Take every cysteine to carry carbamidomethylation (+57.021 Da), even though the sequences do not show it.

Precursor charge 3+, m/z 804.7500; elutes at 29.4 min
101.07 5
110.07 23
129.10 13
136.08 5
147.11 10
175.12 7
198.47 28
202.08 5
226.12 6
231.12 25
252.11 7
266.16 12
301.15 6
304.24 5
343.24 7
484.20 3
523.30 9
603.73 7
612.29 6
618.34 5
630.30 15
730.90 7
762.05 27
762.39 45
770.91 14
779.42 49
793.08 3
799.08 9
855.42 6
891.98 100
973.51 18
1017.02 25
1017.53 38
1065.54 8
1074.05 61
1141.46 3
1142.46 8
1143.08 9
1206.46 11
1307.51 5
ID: KHNSYPQPPQPYPAQRPPGPR 90%
Modifications: none
Chemical formula: C109H162N34O29
Calculated mass: 2411.2247 Da
Share of listed intensity explained: 78%
Bond coverage: 10 of 20
From protein: Kinesin-like protein KIF1C (KIF1C, O43896)
Position in protein: 1057-1077
Protein's organism: Homo sapiens
Stretches of unproven order: P6-Q7, P9-Q10, P11-R16, P17-P20
Assigned peaks:
101.07 5 imm Q
110.07 23 imm H
129.10 13 ?
136.08 5 imm Y
147.11 10 ?
175.12 7 y1
198.47 28 ?
202.08 5 internal NS
226.12 6 internal PQ
231.12 25 ?
252.11 7 internal HN
266.16 12 b2
301.15 6 ?
304.24 5 ?
343.24 7 ?
484.20 3 ?
523.30 9 y5
603.73 7 ?
612.29 6 b5-H2O
618.34 5 y11 2+
630.30 15 b5
730.90 7 y13 2+
762.05 27 y20 3+
762.39 45 y20 3+ isotope
770.91 14 y14-NH3 2+
779.42 49 y14 2+
793.08 3 ?
799.08 9 precursor-NH3 3+
855.42 6 b7
891.98 100 y16 2+
973.51 18 y17 2+
1017.02 25 y18 2+
1017.53 38 y18 2+ isotope
1065.54 8 y19-NH3 2+
1074.05 61 y19 2+
1141.46 3 ?
1142.46 8 ?
1143.08 9 ?
1206.46 11 ?
1307.51 5 ?

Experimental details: The sample was prepared from Homo sapiens. Protease: trypsin. The data were collected using HCD fragmentation.